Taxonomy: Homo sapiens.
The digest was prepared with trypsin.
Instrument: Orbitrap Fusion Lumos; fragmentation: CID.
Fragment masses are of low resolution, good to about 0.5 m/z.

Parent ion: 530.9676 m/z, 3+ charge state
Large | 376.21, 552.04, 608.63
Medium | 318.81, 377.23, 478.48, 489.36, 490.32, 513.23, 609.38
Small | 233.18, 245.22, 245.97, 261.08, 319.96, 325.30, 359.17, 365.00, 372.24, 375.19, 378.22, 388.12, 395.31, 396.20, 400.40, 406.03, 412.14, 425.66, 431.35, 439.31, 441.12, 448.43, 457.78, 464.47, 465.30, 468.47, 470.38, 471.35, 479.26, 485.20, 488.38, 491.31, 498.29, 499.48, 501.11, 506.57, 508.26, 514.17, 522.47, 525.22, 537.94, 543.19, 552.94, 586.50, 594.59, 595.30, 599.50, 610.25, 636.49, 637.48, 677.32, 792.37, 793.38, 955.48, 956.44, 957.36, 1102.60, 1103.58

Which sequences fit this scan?
YRPLFDYFLK[+229.1629], probability 99%

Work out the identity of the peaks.
376.21 y1 +K[+229.1629] | 489.36 y2 +L | 245.22 y2++ | 636.49 y3 +F | 318.81 y3++ | 955.48 b7 | 478.48 b7++ | 1102.60 b8 +F | 552.04 b8++ | 608.63 b9++ +L | 522.47 y6-H2O++ | 513.23 b4-NH3 | 599.50 b9-H2O++ | 525.22 precursor-H2O+++ | 377.23 y1 13C | 490.32 y2 13C | 514.17 b4-NH3 13C | 637.48 y3 13C

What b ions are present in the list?
b7, b8 and b9.

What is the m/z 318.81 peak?
Ion y3++ is the peak at m/z 318.81: the last 3 residues (FLK), charge 2+.